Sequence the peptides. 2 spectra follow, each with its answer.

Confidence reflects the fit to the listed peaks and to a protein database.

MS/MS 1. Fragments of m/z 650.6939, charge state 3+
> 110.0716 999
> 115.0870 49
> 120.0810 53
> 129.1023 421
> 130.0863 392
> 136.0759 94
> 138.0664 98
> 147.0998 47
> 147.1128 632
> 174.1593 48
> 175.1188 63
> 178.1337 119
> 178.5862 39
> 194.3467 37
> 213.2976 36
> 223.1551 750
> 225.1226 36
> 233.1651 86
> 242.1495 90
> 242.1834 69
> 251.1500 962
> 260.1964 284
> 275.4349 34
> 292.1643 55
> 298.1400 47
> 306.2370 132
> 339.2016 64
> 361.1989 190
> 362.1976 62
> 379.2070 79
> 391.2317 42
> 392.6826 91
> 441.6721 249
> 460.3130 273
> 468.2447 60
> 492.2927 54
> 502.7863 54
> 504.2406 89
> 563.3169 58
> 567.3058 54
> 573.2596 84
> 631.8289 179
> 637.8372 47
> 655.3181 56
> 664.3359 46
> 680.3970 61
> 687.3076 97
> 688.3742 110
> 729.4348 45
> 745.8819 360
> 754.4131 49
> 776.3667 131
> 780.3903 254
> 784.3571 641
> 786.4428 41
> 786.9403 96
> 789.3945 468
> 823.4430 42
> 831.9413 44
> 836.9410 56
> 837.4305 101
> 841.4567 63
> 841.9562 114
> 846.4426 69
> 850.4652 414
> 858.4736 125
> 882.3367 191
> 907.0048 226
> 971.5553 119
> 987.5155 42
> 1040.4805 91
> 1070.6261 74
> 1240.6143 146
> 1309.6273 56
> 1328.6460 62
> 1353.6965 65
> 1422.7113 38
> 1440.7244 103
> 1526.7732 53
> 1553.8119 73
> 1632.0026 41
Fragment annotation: y1+ 147.11, y2+ 260.20, y4+ 460.31, y11++ 637.84, y14++ 786.44, y15++ 850.47, y16++ 907.00, b2+ 251.15, b3+ 379.21, b4+ 492.29, b9++ 502.79, b10++ 567.31, b11++ 631.83, b12++ 688.37, b13++ 745.88, b14++ 789.39, y1-H2O+ 129.10, y1-NH3+ 130.09, y15-H2O++ 841.46, y15-NH3++ 841.96, b3-H2O+ 361.20, b14-H2O++ 780.39, b15-H2O++ 836.94, b15-NH3++ 837.43, a2+ 223.16, internal LQ 242.15, Imm-H 110.07
Putative IDs:
* HLQLAIRGDEELDSLIK (0.99)
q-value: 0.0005; Stretches of unproven order: A5-I6, R7-D9

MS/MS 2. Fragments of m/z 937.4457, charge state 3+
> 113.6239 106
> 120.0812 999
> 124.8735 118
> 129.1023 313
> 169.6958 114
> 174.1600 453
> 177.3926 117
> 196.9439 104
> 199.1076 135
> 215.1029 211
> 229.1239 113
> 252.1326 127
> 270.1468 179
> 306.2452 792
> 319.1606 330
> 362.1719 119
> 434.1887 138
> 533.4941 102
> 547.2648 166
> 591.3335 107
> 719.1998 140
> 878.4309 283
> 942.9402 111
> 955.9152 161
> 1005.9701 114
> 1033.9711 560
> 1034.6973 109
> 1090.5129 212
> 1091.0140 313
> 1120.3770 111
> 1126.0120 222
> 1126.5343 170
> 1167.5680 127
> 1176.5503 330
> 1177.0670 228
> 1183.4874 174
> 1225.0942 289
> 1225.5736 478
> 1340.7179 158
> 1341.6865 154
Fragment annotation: y3+ 319.16, y4+ 434.19, y5+ 547.26, y11+ 1183.49, y17++ 955.92, y19++ 1033.97, y20++ 1090.51, y21++ 1126.01, y22++ 1176.55, y23++ 1225.09, b2+ 215.10, b3+ 362.17, y1-H2O+ 129.10, y22-H2O++ 1167.57, internal PT 199.11, internal PTA-H2O 252.13, internal PTA 270.15, Imm-F 120.08, y20++ M+1 1091.01
Putative IDs:
* VDFPTAIGVVLERDDGSTMMEIDGDK (0.90)
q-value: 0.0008; Stretches of unproven order: V1-D2, G8-V9, V10-D15, G16-E21, G24-K26

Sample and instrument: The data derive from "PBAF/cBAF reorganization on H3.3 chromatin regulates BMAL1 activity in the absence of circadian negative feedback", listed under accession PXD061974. Sample species: Mus musculus. The study asks which chromatin remodelers associate with histone variant H3.3 and the clock factor CLOCK-BMAL1 in mouse liver across the circadian cycle and without PER-mediated negative feedback. H3.3 nucleosome complexes were natively purified by HA-tag pull-down from liver nuclei of FLAG-HA-H3.3A mice at CT8 and CT20 and from FLAG-HA-H3.3A Per1/Per2 knockout mice at CT20. Untagged wild-type livers served as the negative control; two biological replicates per condition were each injected in triplicate. MNase-digested liver nuclear extracts, native anti-HA pull-down; TCEP/IAA reduction/alkylation, SP3 Lys-C/trypsin digestion; label-free nanoLC-MS/MS on 50 cm C18, 60 min gradient, Q Exactive HF Top20 DDA HCD. Proteins were digested with trypsin. The peptides were measured on Q Exactive HF.